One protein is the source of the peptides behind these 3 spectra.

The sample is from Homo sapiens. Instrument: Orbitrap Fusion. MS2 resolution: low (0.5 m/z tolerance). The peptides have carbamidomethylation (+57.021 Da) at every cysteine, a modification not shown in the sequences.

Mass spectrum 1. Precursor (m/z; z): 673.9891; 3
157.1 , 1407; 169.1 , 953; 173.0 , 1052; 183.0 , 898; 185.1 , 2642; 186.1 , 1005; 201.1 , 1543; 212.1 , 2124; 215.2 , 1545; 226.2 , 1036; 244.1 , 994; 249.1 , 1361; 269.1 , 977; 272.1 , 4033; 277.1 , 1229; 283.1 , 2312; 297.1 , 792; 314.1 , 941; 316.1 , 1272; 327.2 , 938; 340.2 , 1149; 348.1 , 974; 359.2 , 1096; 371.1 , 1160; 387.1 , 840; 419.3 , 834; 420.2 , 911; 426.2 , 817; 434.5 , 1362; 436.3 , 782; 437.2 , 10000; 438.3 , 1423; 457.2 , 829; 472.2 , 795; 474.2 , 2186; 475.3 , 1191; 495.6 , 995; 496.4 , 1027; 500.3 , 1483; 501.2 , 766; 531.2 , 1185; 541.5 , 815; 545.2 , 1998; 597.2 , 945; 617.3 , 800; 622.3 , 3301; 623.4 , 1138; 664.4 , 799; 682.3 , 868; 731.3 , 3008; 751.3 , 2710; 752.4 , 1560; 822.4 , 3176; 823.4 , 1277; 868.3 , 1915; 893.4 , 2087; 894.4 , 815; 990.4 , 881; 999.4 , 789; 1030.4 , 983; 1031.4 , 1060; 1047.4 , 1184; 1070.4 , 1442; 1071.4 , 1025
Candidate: LAEDAPNFDGPAAEGQPGQK[+8.0142] (confidence 99%)
Fragment assignments: 157.1: a2; 185.1: b2; 283.1: y2; 297.1: b3-NH3; 314.1: b3; 340.2: y3; 420.2: y4-NH3; 437.2: y4; 438.3: y4 iso1; 472.2: a5; 495.6: y10²⁺; 500.3: b5; 597.2: b6; 622.3: y6; 623.4: y6 iso1; 751.3: y7; 752.4: y7 iso1; 822.4: y8; 823.4: y8 iso1; 893.4: y9; 894.4: y9 iso1; 990.4: y10; 1030.4: b10; 1047.4: y11

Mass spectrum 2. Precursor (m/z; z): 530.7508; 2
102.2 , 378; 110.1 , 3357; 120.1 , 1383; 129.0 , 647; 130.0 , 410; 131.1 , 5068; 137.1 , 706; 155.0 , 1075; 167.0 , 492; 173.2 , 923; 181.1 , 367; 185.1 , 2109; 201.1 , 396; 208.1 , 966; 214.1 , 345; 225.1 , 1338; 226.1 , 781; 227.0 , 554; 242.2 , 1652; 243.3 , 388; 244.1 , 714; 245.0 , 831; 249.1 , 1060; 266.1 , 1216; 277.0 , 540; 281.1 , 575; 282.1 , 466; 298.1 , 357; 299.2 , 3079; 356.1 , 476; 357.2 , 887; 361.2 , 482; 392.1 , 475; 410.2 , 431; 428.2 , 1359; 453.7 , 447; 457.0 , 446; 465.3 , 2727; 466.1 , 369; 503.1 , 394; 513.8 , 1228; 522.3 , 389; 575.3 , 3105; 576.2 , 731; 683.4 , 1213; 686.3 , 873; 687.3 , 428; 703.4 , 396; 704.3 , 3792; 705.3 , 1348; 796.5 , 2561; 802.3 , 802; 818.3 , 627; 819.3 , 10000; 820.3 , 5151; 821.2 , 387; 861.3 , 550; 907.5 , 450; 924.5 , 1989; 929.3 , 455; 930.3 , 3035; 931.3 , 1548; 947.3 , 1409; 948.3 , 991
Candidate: LQDEFENR[+10.0083] (confidence 99%)
Fragment assignments: 120.1: imm F; 167.0: y1-H2O; 185.1: y1; 214.1: a2; 225.1: b2-NH3; 242.2: b2; 281.1: y2-H2O; 299.2: y2; 357.2: b3; 428.2: y3; 465.3: y7-H2O²⁺; 575.3: y4; 576.2: y4 iso1; 686.3: y5-H2O; 704.3: y5; 705.3: y5 iso1; 802.3: y6-NH3; 819.3: y6; 820.3: y6 iso1; 930.3: y7-NH3; 931.3: y7-NH3 iso1; 947.3: y7; 948.3: y7 iso1

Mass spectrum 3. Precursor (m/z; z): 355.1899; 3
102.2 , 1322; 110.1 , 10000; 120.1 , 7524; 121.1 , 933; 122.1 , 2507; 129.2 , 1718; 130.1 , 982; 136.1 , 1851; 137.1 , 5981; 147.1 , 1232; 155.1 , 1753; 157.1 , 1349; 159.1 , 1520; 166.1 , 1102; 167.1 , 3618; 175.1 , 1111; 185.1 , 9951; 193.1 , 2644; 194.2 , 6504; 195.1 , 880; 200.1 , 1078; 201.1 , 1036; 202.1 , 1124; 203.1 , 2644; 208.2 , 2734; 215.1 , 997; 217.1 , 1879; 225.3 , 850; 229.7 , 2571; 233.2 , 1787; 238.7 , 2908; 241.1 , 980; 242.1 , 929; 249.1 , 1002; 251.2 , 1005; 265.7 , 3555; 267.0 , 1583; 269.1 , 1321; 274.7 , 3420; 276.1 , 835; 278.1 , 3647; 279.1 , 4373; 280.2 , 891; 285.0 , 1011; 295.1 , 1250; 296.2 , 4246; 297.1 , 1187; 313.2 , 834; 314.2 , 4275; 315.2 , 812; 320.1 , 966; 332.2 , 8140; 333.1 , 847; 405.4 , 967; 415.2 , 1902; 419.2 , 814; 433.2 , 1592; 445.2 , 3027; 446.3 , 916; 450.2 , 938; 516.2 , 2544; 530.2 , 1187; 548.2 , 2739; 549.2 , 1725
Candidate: ER[+10.0083]HDAIFR[+10.0083] (confidence 99%)
Fragment assignments: 110.1: imm H; 120.1: imm F; 167.1: y1-H2O; 185.1: y1; 217.1: b3²⁺; 274.7: b4²⁺; 278.1: b2-H2O; 279.1: b2-NH3; 296.2: b2; 314.2: y2-H2O; 332.2: y2; 415.2: b3-H2O; 433.2: b3; 445.2: y3; 446.3: y3 iso1; 516.2: y4; 548.2: b4

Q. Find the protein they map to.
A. Eukaryotic translation initiation factor 4 gamma 2 (EIF4G2, P78344).

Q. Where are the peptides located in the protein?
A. ERHDAIFR (72-79), LAEDAPNFDGPAAEGQPGQK (139-158), LQDEFENR (171-178).

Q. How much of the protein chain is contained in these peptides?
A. Sequence coverage is 4% (36 of 907 residues).